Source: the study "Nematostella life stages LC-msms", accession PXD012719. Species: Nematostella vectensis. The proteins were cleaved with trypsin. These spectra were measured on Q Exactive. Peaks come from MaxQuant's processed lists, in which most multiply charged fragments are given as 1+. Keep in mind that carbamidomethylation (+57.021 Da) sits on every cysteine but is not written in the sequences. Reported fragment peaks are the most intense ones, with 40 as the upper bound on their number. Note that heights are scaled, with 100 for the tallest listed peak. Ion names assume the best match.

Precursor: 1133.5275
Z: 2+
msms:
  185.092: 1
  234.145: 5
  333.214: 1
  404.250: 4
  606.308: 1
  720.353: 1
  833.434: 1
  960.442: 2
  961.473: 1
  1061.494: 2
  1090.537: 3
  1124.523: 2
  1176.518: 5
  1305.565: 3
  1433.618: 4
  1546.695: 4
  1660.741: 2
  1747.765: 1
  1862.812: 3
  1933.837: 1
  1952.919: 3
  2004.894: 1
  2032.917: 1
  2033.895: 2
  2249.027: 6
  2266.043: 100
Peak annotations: 2266.043 prec; 1176.518 b10; 234.145 y2; 1433.618 b12; 1546.695 b13; 404.250 y4; 1862.812 b16; 1305.565 b11; 1952.919 y17; 1090.537 y10; 1660.741 b14; 960.442 b8; 1124.523 prec-H2O(2+); 1061.494 b9; 720.353 y7; 2032.917 b18; 333.214 y3; 1747.765 b15; 606.308 y6; 185.092 b2; 1933.837 b17; 833.434 y8
Likeliest peptide: [+42.0106]-AAEPTREYTDEQLNSDAVSK
How sure: 99%
Mods: acetylation on the N-terminus | Molecular formula: C94H148N26O39 | Calculated monoisotopic mass: 2265.0397 Da | Share of listed intensity explained: 94% | Cleavages seen: 13 of 19 | Source protein: peptidylprolyl isomerase (NEMVEDRAFT_v1g129106, A7SRS8) | Residues: 2-21 | Measured neutral mass: 2265.040 Da | Residues whose order the peaks leave open: A1-A2, P4-Y8, S19-K20